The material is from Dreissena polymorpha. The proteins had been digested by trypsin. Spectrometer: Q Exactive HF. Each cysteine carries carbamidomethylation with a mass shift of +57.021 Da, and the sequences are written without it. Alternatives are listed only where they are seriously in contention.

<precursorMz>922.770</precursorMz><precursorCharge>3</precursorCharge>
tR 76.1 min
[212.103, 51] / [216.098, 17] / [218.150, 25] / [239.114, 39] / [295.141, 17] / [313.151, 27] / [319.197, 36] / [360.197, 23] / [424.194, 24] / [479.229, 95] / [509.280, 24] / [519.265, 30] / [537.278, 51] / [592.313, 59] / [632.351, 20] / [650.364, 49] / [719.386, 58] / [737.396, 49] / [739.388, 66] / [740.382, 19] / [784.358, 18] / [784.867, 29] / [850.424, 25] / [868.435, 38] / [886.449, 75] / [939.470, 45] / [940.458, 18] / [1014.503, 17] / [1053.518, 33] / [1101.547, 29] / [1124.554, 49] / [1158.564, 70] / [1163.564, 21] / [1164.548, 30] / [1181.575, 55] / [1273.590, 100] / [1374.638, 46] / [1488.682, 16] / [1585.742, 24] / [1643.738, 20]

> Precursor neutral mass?
From (m/z − 1.00728) × 3 we get 2765.288 Da.

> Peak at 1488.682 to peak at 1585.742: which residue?
Spacing 97.060 -> proline (P), residue mass 97.053.

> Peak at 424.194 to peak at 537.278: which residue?
For a gap of 113.084, the match is leucine or isoleucine (L/I), with residue mass 113.084.

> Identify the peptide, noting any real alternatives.
HTGAGILSMANAGPNTN(+0.98)GSQFFLCTAK
Posterior probability: 99%

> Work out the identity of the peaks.
218.150 → y2
319.197 → y3
479.229 → y4
592.313 → y5
739.388 → y6
886.449 → y7
1014.503 → y8
1101.547 → y9
1158.564 → y10
1273.590 → y11
1374.638 → y12
1488.682 → y13
1585.742 → y14
239.114 → b2
424.194 → b5
537.278 → b6
650.364 → b7
737.396 → b8
868.435 → b9
939.470 → b10
1053.518 → b11
1124.554 → b12
1181.575 → b13
784.358 → y14-H2O 2+
519.265 → b6-H2O
632.351 → b7-H2O
719.386 → b8-H2O
360.197 → b8-H2O 2+
850.424 → b9-H2O
1163.564 → b13-H2O
1164.548 → b13-NH3
509.280 → a6
212.103 → PN internal
216.098 → NT internal
295.141 → PNT-H2O internal
313.151 → PNT internal
784.867 → y14-H2O 2+ iso1

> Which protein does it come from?
Peptidyl-prolyl cis-trans isomerase (DPMN_035039, A0A9D4M9T1), residues 92 to 118 (shared; other genes: 2).

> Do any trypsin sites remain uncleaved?
Missed cleavages: none.

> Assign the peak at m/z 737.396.
m/z 737.396: b8, the first 8 residues (HTGAGILS), charge 1+.